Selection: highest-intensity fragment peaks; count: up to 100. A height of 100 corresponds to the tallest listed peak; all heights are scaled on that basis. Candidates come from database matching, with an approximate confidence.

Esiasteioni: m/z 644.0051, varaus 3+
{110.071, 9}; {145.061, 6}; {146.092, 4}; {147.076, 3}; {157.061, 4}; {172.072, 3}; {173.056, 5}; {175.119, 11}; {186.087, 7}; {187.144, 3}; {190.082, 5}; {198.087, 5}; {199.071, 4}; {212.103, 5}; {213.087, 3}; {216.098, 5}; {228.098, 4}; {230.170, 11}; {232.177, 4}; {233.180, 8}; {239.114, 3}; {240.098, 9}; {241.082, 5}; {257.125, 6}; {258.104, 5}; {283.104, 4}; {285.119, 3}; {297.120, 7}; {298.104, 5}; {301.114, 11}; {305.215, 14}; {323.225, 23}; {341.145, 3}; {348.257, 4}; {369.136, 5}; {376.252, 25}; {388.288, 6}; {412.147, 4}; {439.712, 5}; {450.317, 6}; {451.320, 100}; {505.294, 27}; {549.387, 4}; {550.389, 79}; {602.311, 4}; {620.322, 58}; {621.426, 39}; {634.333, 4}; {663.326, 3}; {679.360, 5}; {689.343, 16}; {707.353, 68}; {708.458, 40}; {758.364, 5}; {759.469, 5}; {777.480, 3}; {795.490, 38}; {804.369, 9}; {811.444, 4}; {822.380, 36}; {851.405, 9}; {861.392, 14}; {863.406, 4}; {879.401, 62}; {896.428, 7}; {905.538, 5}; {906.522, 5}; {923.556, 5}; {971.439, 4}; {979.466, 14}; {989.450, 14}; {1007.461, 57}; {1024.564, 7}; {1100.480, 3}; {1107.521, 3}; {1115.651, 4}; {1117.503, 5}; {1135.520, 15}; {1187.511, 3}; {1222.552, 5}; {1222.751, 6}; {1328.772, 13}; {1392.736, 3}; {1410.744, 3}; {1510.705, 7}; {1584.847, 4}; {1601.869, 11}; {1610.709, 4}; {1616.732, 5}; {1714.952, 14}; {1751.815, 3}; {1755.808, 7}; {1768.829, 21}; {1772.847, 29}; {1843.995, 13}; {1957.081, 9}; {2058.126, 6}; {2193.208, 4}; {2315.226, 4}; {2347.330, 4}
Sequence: [+304.2071]-AEN[+0.9840]SDGQQSSAVK[+304.2071], 0.99
PTMs: a TMTpro tag on the N-terminus, deamidation on N3 and a TMTpro tag on K13
Chemical formula: C67[13C]14H134N18[15N]4O31
Calculated mass: 1928.9936 Da
Precursor mass error: -0.1 ppm
Matched intensity: 67%
Source protein: MICOS complex subunit Mic25 (Chchd6, D4A7N1)
Species: Rattus norvegicus
Measured neutral mass: 1928.993 Da
Order not shown by the fragments: none
Assignments: int(DG-28) = 145.061, int(DG) = 173.056, int(GQ) = 186.087, int(QS-18) = 198.087, int(QS) = 216.098, int(QQ) = 257.125, int(DGQ) = 301.114, cleaved tag = 305.215, a1 = 348.257, b1 = 376.252, y1 = 451.320, b2 = 505.294, y2 = 550.389, b3-18 = 602.311, b3 = 620.322, y3 = 621.426, a4 = 679.360, b4-18 = 689.343, b4 = 707.353, y4 = 708.458, y5-18 = 777.480, y5 = 795.490, b5-18 = 804.369, b5 = 822.380, a6 = 851.405, b6-18 = 861.392, b6 = 879.401, y6-18 = 905.538, y6-17 = 906.522, y6 = 923.556, a7 = 979.466, b7-18 = 989.450, b7 = 1007.461, a8 = 1107.521, b8-18 = 1117.503, b8 = 1135.520, b9 = 1222.552

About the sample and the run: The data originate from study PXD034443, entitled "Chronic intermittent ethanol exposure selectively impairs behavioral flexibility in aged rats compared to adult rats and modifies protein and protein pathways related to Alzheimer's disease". Organism: Rattus norvegicus. Recorded for this sample: material: hippocampus; time: aged (70 weeks old at start); tmt mix: ethanol gavage and water gavage rats; fraction: 13. Digest: trypsin. Recorded on Q Exactive HF.